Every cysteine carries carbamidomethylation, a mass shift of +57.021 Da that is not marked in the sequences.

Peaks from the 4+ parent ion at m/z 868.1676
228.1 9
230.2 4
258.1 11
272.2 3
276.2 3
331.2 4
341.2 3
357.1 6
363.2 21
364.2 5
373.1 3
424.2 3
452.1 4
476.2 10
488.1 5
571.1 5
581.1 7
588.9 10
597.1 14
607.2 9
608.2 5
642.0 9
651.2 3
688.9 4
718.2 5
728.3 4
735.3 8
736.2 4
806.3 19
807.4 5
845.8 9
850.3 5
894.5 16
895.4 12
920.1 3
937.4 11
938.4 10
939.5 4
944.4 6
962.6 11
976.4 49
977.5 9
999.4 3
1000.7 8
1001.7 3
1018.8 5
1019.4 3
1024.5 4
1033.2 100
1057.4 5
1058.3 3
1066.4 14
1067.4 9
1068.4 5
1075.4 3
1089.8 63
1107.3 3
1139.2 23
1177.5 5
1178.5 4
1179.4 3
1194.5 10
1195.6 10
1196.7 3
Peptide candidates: {"ISNHEFSICM(+15.99)RPNQGYLIVQEMAQMLSEK": 0.99}
Calculated mass: 3468.6298 Da
Intensity explained: 36%
Labelled peaks:
258.1 → y2-H2O
276.2 → y2
363.2 → y3
364.2 → y3 isotope
424.2 → a4
452.1 → b4
476.2 → y4
581.1 → b5
607.2 → y5
728.3 → b6
735.3 → y6
736.2 → y6 isotope
806.3 → y7
807.4 → y7 isotope
894.5 → b15²⁺
937.4 → y8
976.4 → b16²⁺
1066.4 → y9
1067.4 → y9 isotope
1177.5 → y10-NH3
1178.5 → y10-NH3 isotope
1194.5 → y10

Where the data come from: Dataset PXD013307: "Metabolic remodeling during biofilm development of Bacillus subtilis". The origin of the sample is Bacillus subtilis subsp. subtilis NCIB 3610 = ATCC 6051 = DSM 10. Time-resolved study of metabolic remodeling during pellicle biofilm development in Bacillus subtilis, combining metabolomics, transcriptomics and proteomics. Biofilm cells were sampled at time points from 8 to 32 hours of growth; these runs are proteomic analyses of late biofilm time points. Cell pellets lysed in 6 M guanidine HCl with heating, methanol precipitation, reduction/alkylation (TCEP/CAA) in urea, overnight trypsin digestion, Strata-X desalting; peptides analysed by nanoLC-MS/MS on Orbitrap instruments. Sample details: strain: NCIB 3610; material: pellicle biofilm cells; time: 32 h. Proteolytic enzyme: trypsin. Fragmentation = HCD. Fragments were measured at unit resolution, so match them within 0.5 m/z.